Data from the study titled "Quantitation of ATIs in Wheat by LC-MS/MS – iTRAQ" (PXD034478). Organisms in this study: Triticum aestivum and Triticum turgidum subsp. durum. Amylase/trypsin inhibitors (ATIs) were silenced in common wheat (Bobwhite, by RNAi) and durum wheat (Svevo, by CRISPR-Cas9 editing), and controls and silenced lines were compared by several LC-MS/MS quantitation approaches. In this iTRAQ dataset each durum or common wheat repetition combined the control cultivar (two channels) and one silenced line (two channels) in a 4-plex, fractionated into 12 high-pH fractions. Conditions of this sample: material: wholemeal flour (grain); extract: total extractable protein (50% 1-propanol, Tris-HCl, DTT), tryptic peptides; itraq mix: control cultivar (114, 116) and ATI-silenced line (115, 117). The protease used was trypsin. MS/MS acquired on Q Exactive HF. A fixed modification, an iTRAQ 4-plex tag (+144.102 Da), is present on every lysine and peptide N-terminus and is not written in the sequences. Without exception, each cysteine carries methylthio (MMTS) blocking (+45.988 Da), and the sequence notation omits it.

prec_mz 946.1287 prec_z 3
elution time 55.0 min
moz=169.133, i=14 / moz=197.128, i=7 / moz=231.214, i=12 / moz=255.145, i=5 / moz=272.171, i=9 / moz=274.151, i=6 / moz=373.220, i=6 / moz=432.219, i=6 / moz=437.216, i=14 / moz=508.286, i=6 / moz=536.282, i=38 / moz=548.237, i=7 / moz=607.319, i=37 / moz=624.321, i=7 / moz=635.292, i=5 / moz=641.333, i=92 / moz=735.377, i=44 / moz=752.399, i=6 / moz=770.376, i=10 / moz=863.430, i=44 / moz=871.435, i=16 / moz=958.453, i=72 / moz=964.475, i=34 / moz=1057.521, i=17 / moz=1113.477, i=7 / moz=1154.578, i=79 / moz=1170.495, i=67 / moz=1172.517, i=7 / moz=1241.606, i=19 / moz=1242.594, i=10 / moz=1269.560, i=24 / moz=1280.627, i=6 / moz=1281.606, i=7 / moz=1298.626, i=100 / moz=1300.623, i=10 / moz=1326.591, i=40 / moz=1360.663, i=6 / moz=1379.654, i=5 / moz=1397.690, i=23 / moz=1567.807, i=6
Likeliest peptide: EYVAQQTCGVGIVGSPVSTEPGNTPR 0.99
Molecular formula: C117[13C]3H194N33[15N]O41S2; Error: -0.4 ppm; Intensity explained: 90%; Cleavages seen: 21 of 25; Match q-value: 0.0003; Order taken from the database: S18-T19, P21-N23, P25-R26
Marked peaks: 272.171 is y2, 373.220 is y3, 641.333 is y6, 770.376 is y7, 958.453 is y9, 1057.521 is y10, 1154.578 is y11, 1241.606 is y12, 1298.626 is y13, 1397.690 is y14, 1567.807 is y16, 274.151 is b1, 437.216 is b2, 536.282 is b3, 607.319 is b4, 735.377 is b5, 863.430 is b6, 964.475 is b7, 1113.477 is b8, 1170.495 is b9, 1269.560 is b10, 1326.591 is b11, 255.145 is y2-17, 1280.627 is y13-18, 1281.606 is y13-17, 508.286 is a3, 169.133 is PV-28 internal, 197.128 is PV internal